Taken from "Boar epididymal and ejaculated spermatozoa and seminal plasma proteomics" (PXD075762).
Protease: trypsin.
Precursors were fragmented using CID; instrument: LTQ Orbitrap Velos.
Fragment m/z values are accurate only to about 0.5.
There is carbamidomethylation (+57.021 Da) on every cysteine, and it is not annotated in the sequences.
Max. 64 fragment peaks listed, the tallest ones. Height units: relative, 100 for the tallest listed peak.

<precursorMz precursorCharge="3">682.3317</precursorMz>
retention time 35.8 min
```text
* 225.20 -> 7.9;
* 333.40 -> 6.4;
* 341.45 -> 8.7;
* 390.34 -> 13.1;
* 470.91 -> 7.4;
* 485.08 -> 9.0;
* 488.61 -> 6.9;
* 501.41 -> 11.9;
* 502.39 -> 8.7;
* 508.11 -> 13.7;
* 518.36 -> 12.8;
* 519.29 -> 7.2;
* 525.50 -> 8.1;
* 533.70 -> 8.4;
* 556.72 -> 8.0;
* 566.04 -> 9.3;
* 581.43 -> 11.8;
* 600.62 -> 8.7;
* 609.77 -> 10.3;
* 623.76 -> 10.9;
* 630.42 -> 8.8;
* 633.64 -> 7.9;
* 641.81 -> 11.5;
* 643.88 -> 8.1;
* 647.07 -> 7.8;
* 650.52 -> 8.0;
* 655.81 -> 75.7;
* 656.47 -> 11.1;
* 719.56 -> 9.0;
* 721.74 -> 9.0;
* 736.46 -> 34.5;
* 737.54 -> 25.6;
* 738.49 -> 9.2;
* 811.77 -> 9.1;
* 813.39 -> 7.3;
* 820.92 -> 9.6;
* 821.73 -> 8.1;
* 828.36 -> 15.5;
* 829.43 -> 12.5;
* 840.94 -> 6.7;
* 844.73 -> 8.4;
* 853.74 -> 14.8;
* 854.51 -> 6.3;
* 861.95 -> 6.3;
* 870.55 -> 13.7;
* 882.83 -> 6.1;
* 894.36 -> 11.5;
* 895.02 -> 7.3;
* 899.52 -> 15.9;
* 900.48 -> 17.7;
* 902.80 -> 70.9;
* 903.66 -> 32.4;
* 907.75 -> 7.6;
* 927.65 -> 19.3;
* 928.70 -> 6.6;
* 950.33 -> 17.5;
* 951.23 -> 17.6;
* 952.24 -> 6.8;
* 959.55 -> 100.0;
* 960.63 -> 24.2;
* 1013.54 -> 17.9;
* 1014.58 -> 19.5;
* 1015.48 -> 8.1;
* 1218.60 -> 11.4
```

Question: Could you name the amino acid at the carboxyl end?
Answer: Residue: lysine (K).

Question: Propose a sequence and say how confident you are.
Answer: KIVKETEGM[Oxidation]NYW[Dioxidation]QGWK (fairly high, 90%)

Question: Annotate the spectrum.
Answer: 225.20 (b2-17), 333.40 (y2), 341.45 (b3 or b6-18^2), 390.34 (y3), 508.11 (b9-18^2), 518.36 (y4), 655.81 (b11^2), 736.46 (y5), 828.36 (b13^2), 899.52 (y6), 902.80 (y14^2), 1013.54 (y7), 1014.58 (b9-18), 1015.48 (b9-18 iso1)

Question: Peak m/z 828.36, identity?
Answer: The ion at m/z 828.36 is b13^2, corresponding to the first 13 residues (KIVKETEGMNYWQ), charge 2+.

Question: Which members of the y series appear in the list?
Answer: y2, y3, y4, y5, y6, y7 and y14.

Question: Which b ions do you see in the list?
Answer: b11 and b13.